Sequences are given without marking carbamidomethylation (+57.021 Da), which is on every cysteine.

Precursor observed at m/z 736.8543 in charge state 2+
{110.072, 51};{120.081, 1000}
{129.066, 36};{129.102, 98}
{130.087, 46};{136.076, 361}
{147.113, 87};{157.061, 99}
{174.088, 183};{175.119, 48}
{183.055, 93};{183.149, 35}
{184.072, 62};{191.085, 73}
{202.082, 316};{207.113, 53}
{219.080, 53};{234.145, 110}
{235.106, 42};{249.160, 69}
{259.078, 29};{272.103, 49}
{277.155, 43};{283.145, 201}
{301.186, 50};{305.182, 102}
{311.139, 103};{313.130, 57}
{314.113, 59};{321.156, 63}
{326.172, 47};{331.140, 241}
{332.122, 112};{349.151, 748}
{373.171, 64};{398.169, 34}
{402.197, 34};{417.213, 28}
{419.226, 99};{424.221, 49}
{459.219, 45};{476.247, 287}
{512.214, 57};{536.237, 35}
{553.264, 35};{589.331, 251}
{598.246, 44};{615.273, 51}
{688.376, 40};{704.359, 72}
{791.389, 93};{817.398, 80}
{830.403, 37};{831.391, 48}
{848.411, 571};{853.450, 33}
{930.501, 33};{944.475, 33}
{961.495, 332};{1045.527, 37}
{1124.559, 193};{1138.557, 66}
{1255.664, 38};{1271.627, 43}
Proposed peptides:
1. NSFYLGSDIGNASK (0.99)
Mods: none
Chemical formula: C64H97N17O23
Calculated monoisotopic mass: 1471.6943 Da
Error: -0.2 ppm
Cleavages seen: 12 of 13
Peaks accounted for:
* 147.113 = y1
* 234.145 = y2
* 305.182 = y3
* 419.226 = y4
* 476.247 = y5
* 589.331 = y6
* 704.359 = y7
* 791.389 = y8
* 848.411 = y9
* 961.495 = y10
* 1124.559 = y11
* 1271.627 = y12
* 202.082 = b2
* 349.151 = b3
* 512.214 = b4
* 129.102 = y1-H2O
* 130.087 = y1-NH3
* 402.197 = y4-NH3
* 459.219 = y5-NH3
* 830.403 = y9-H2O
* 831.391 = y9-NH3
* 944.475 = y10-NH3
* 184.072 = b2-H2O
* 331.140 = b3-H2O
* 332.122 = b3-NH3
* 174.088 = a2
* 321.156 = a3
* 207.113 = int(SF-CO)
* 235.106 = int(SF)
* 249.160 = int(YL-CO)
* 277.155 = int(YL)
* 283.145 = int(FY-CO)
* 311.139 = int(FY)
* 373.171 = int(LGSD)
* 398.169 = int(SFY)
* 424.221 = int(FYL)
* 120.081 = immonium F
* 136.076 = immonium Y

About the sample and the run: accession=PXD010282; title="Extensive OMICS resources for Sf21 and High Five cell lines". Species listed for the study: Spodoptera frugiperda and Trichoplusia ni. Protease used: trypsin. Note that fragments of known charge are reported as if singly charged.